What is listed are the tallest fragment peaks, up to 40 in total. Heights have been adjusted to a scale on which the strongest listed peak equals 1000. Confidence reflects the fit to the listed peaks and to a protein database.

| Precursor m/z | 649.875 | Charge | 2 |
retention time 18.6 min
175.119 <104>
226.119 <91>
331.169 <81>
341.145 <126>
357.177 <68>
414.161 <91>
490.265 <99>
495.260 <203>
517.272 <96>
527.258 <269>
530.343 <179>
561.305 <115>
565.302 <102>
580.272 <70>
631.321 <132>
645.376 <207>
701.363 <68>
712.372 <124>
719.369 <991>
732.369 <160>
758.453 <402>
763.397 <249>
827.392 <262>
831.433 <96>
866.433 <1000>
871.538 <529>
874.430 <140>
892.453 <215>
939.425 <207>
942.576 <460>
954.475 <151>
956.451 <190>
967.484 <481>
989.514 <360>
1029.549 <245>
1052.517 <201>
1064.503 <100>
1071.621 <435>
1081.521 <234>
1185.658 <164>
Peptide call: INEALLDQVKR
Estimated probability: 0.99
Calculated mass: 1297.7354 Da
Intensity explained: 27%
Cleavages seen: 8 of 10
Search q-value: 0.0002
Peak identities:
175.119 <104> "y1+"
226.119 <91> "?"
331.169 <81> "?"
341.145 <126> "?"
357.177 <68> "b3+"
414.161 <91> "?"
490.265 <99> "?"
495.260 <203> "?"
517.272 <96> "?"
527.258 <269> "?"
530.343 <179> "y4+"
561.305 <115> "?"
565.302 <102> "?"
580.272 <70> "?"
631.321 <132> "?"
645.376 <207> "y5+"
701.363 <68> "?"
712.372 <124> "?"
719.369 <991> "?"
732.369 <160> "?"
758.453 <402> "y6+"
763.397 <249> "?"
827.392 <262> "?"
831.433 <96> "?"
866.433 <1000> "?"
871.538 <529> "y7+"
874.430 <140> "?"
892.453 <215> "?"
939.425 <207> "?"
942.576 <460> "y8+"
954.475 <151> "?"
956.451 <190> "?"
967.484 <481> "?"
989.514 <360> "?"
1029.549 <245> "?"
1052.517 <201> "?"
1064.503 <100> "?"
1071.621 <435> "y9+"
1081.521 <234> "?"
1185.658 <164> "y10+"
Probably mixed in: DTNTFASASLDR, charge 2, m/z 649.30; its peaks: y4+ 490.265, y5+ 561.305, y7+ 719.369, y8+ 866.433, y9+ 967.484

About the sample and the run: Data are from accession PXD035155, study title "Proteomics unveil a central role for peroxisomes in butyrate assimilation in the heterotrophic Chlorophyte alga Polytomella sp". Origin (species): Polytomella sp. SAG 198.80. Sample conditions: strain: SAG 198.80; material: cells; medium: HAP medium with acetate (1 gC/L); time: exponential growth phase. Digest: trypsin. Source instrument: Q Exactive HF.